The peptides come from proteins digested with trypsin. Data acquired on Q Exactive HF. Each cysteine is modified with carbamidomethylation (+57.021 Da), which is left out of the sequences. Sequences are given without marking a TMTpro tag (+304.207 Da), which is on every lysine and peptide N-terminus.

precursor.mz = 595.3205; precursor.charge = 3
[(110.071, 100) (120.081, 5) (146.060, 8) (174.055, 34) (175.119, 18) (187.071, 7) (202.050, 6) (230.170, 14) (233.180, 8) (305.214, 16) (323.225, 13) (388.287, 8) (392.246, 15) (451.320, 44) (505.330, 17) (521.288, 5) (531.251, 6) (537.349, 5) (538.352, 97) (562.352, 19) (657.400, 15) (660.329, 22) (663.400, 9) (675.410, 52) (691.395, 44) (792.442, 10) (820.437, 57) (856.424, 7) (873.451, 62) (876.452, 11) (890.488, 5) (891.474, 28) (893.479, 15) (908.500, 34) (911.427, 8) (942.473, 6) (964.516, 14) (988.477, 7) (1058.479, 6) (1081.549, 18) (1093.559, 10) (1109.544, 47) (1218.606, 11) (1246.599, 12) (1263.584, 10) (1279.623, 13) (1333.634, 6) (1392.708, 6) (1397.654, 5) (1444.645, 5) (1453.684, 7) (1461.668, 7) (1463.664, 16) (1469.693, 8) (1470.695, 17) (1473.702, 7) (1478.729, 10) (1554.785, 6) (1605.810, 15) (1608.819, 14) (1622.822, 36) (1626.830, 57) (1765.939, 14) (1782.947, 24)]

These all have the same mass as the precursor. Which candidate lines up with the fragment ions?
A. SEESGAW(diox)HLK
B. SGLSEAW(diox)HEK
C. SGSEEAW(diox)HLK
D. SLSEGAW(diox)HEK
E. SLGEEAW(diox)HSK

E.

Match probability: 0.90
Assignments: 110.071 -> imm H; 538.352 -> y2; 820.437 -> b5; 675.410 -> y3; 1109.544 -> b7; 451.320 -> y1; 691.395 -> b4; 891.474 -> b6; 562.352 -> b3; 1081.549 -> a7; 505.330 -> b2; 305.214 -> intact tag; 657.400 -> y3-H2O; 893.479 -> y4; 392.246 -> b1; 964.516 -> y5; 1279.623 -> y8; 1246.599 -> b8; 1218.606 -> a8; 876.452 -> y4-NH3; 1093.559 -> y6; 792.442 -> a5; 663.400 -> a4; 187.071 -> internal GE; 1333.634 -> b9; 1392.708 -> y9